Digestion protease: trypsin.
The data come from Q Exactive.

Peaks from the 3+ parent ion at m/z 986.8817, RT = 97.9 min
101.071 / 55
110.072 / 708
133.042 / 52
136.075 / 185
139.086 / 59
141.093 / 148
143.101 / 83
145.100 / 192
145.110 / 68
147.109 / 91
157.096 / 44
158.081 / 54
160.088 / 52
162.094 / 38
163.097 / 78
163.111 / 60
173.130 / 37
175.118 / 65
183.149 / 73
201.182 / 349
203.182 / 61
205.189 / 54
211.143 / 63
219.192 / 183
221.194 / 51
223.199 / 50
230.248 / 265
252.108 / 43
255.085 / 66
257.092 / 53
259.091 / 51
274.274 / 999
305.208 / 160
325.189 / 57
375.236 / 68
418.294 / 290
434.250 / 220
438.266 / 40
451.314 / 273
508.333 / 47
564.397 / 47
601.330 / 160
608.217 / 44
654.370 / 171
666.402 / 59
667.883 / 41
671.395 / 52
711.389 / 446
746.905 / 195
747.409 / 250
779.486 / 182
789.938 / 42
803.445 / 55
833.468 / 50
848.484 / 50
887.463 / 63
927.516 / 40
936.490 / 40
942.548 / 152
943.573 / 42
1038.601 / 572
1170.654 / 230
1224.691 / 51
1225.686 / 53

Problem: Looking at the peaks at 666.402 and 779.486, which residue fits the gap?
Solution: Gap 113.084: leucine or isoleucine (L/I), residue mass 113.084.

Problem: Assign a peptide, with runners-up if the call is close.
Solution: [iTRAQ8plex]-LTFLYLDHNALESVPLNLPESLR
Probability correct: 99%
Not ruled out: -

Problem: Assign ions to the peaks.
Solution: immonium H at 110.072; immonium Y at 136.075; y1 at 175.118; internal PL-CO at 183.149; internal PL at 211.143; internal HN at 252.108; internal PLN at 325.189; y3 at 375.236; b1 at 418.294; internal PLNL at 438.266; y5 at 601.330; b8^2 at 654.370; b3 at 666.402; b9^2 at 711.389; b10^2 at 746.905; b10^2+i at 747.409; b4 at 779.486; b11^2 at 803.445; b5 at 942.548; y9 at 1038.601; b7 at 1170.654; y11 at 1224.691; y11+i at 1225.686